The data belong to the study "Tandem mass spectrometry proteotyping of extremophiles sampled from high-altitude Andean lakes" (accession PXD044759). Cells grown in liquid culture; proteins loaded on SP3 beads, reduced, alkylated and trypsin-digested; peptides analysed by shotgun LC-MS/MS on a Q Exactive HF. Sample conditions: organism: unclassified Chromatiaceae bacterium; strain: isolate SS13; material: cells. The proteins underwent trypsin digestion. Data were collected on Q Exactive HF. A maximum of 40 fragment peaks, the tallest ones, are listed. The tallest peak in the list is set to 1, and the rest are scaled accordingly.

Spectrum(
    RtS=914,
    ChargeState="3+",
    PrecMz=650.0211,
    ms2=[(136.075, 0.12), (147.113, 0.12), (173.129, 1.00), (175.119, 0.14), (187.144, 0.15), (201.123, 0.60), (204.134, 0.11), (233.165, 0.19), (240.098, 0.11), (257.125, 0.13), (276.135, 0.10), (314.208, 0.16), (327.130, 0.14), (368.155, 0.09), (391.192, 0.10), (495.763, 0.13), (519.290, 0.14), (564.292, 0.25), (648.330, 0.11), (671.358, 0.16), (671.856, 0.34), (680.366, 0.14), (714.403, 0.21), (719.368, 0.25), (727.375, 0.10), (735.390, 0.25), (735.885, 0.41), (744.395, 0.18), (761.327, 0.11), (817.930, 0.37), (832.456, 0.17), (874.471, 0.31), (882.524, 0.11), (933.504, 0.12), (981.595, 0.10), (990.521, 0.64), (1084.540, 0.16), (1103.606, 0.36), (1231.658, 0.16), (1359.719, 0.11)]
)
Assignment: TVLFQQQLGTLAEKSER [high, 99%]
Modifications: none
Molecular formula: C85H142N24O28
Error: -0.5 ppm
Explained intensity: 76%
Cleavages seen: 14 of 16
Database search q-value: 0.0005
Neutral mass: 1947.041 Da
Residues the ladder does not order: T1-V2, S15-E16
Fragment ions:
a2 173.129
y1 175.119
b2 201.123
internal QQ 257.125
internal FQ 276.135
b3 314.208
y3 391.192
y9^2 495.763
y4 519.290
y5 648.330
y12-18^2 671.358
y12-17^2 671.856
y12^2 680.366
y6 719.368
y13-18^2 735.390
y13-17^2 735.885
y13^2 744.395
y14^2 817.930
y7 832.456
y15^2 874.471
y8 933.504
y9 990.521
y10 1103.606
y11 1231.658
y12 1359.719